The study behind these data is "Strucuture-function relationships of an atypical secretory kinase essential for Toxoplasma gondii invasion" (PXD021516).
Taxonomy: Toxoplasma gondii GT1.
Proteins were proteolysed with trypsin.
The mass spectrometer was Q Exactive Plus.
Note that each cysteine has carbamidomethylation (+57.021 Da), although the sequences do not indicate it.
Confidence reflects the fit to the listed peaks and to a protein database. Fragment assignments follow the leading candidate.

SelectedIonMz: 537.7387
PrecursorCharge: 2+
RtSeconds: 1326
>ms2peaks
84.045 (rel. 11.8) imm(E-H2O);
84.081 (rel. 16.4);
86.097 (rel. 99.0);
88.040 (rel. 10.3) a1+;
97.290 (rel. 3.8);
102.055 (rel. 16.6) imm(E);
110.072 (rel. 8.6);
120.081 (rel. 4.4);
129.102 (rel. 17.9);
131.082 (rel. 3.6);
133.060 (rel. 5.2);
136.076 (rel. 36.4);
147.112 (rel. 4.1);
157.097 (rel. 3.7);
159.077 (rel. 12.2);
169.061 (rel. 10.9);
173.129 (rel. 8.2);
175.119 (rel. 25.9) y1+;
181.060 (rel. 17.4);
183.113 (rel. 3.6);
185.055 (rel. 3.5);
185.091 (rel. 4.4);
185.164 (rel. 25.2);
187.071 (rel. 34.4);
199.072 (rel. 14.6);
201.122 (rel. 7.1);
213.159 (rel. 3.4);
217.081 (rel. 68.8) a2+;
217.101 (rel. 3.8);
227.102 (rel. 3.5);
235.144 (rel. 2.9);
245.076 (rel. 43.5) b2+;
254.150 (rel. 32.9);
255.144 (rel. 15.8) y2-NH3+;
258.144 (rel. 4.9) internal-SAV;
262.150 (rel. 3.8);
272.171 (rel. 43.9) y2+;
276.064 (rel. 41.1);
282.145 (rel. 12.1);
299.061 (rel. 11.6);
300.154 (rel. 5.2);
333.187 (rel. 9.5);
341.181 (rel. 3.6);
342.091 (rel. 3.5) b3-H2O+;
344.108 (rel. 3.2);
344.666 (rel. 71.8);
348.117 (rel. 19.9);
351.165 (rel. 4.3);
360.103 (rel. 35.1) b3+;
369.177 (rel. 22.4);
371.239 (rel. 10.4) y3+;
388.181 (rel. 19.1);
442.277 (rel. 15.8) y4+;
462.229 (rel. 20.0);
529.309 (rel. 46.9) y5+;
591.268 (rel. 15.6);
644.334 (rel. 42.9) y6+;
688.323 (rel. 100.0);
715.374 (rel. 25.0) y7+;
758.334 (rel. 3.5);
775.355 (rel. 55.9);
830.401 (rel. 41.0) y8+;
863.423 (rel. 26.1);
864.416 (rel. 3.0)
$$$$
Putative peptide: DEDADSAVPR
Posterior probability: 0.99
Mods: none | Calculated mass: 1073.4625 Da | Explained intensity: 35% | Bonds covered: 8 of 9 | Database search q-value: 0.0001 | Protein: Cyclic phosphodiesterase-like protein (TGGT1_249780, S7V0M9) | Protein positions: 97-106 | Protein's organism: Toxoplasma gondii
Probable second peptide in the scan: EGISPEEASR [z=2] - 187.071 -> b2+, 262.150 -> y2+, 300.154 -> b3+, 333.187 -> y3+, 462.229 -> y4+, 688.323 -> y6+, 775.355 -> y7+